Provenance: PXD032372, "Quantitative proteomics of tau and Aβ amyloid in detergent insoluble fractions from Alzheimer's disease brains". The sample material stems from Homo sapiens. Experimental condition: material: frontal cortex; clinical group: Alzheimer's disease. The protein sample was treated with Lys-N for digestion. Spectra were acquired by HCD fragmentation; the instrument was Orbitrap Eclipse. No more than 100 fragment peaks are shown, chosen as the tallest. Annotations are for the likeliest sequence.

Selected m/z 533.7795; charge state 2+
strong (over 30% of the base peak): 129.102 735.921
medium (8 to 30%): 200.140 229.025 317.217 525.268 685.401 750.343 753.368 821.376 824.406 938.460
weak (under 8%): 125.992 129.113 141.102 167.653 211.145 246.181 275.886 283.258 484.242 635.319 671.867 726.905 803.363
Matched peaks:
246.181	y2
317.217	y3
753.368	y7
824.406	y8
938.460	y9
635.319	b6
750.343	b7
821.376	b8
803.363	b8-H2O
525.268	precursor-NH3++
Possible peptides:
1) KNAGTYDAKV 0.99
Mods: none
Precursor mass error: -1.0 ppm
Matched intensity: 30%
Bonds covered: 6 of 9
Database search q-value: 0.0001
Observed mass: 1065.544 Da